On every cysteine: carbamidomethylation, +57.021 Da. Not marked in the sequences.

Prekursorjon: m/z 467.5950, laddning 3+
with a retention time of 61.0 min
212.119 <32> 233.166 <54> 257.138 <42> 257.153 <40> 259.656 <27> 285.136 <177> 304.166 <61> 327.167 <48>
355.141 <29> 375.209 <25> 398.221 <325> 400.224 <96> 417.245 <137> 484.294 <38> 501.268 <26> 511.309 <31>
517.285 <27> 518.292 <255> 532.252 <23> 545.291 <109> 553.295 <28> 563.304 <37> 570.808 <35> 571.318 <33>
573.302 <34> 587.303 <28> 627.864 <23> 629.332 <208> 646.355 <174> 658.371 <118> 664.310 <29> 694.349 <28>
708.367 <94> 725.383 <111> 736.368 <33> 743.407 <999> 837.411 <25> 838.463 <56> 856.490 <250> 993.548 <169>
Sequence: FIFHLPQTIER (99%)
Elemental formula: C67H101N17O16
Precursor error: +1.4 ppm
Matched intensity: 82%
Bond coverage: 8 of 10
Stretches of unproven order: F1-I2, E10-R11
Peak assignments:
a2: 233.166
internal FH-CO: 257.138
internal FH: 285.136
y2: 304.166
internal PQT: 327.167
internal IFH: 398.221
y3-NH3: 400.224
y3: 417.245
y4-NH3: 501.268
y4: 518.292
b4: 545.291
y9²⁺: 570.808
y5-NH3: 629.332
y5: 646.355
b5: 658.371
y6-H2O: 725.383
y6: 743.407
y7: 856.490
y8: 993.548

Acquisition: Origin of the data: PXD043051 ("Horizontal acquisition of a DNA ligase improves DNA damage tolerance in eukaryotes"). Species sampled: Adineta vaga. Recorded for this sample: material: whole animal soluble protein extract. The peptides come from proteins digested with trypsin. Source instrument: timsTOF Pro.